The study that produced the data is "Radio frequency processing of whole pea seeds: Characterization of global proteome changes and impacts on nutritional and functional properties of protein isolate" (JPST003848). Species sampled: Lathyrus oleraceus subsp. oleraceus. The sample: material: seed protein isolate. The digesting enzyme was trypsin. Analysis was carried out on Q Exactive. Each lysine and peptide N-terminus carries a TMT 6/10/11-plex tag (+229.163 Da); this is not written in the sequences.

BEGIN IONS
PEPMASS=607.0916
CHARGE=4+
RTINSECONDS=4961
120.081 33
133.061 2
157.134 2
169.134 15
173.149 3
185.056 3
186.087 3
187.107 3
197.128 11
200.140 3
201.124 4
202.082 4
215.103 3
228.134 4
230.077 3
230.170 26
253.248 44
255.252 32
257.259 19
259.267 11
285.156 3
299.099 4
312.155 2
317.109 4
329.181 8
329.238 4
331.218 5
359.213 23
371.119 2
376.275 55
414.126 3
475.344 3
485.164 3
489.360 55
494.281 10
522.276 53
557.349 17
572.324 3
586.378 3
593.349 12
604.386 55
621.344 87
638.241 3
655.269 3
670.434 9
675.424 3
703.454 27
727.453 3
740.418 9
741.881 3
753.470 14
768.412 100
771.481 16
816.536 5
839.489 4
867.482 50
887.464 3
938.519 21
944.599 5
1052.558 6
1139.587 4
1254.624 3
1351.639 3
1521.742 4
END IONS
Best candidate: EYVFVANSDNLGAIVDLK, probability 50%; alternatively EYVFVANSDNLGALVDLK, probability 50%
The sequence fits with Ile and with Leu.
Measured neutral mass: 2424.337 Da
Fragment annotation for the first candidate: Imm-F (120.081), internal AN (186.087), internal VD-CO (187.107), internal NL-CO (200.140), internal NS (202.082), internal VD (215.103), internal NL (228.134), internal DN (230.077), tag ion (230.170), internal VAN (285.156), internal NSD-H2O (299.099), internal NSD (317.109), a1 (331.218), b1 (359.213), y1 (376.275), y2 (489.360), a2 (494.281), b2 (522.276), y3-H2O (586.378), a3 (593.349), y3 (604.386), b3 (621.344), y4 (703.454), a4 (740.418), b4 (768.412), y5 (816.536), a5 (839.489), b5 (867.482), b6 (938.519), y7 (944.599), b7 (1052.558), b8 (1139.587), b9 (1254.624), b10-NH3 (1351.639), b12-NH3 (1521.742)